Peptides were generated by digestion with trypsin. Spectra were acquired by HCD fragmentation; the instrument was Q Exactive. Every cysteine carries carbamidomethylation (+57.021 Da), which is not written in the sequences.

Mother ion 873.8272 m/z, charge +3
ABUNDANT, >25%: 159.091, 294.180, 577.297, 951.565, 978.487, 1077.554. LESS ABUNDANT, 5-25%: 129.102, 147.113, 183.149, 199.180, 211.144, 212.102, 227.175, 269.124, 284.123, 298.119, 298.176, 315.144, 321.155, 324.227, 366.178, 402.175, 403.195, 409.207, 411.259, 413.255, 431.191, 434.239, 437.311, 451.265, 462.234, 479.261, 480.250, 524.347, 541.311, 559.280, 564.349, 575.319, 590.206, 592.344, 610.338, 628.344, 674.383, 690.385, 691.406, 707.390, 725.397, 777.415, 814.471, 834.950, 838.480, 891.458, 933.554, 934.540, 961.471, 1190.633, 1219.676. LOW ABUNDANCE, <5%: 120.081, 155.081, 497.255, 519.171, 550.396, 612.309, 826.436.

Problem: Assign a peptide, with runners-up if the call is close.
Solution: IIWQSPLIPNGPILVSNSLPADFK [99%]

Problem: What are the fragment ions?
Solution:
imm(F): 120.081
y1-H2O: 129.102
y1: 147.113
GP internal: 155.081
imm(W): 159.091
PL-CO internal: 183.149
a2: 199.180
PL internal: 211.144
PN internal: 212.102
b2: 227.175
PNG internal: 269.124
PAD internal: 284.123
y2: 294.180
SPL internal: 298.176
WQ internal: 315.144
PLI internal: 324.227
PNGP internal: 366.178
WQS internal: 402.175
y3: 409.207
SPLI internal: 411.259
b3: 413.255
PADF internal: 431.191
y4-H2O: 462.234
PNGPI internal: 479.261
y4: 480.250
b4: 541.311
y5: 577.297
PLIPNG internal: 592.344
b5-H2O: 610.338
b5: 628.344
y6: 690.385
b6-H2O: 707.390
b6: 725.397
y7: 777.415
y16-NH3++: 826.436
y16++: 834.950
b7: 838.480
y8: 891.458
b8-H2O: 933.554
b8-NH3: 934.540
b8: 951.565
y9: 978.487
y10: 1077.554
y11: 1190.633
b11: 1219.676

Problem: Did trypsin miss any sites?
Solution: No.

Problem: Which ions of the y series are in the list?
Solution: y1, y2, y3, y4, y5, y6, y7, y8, y9, y10, y11 and y16.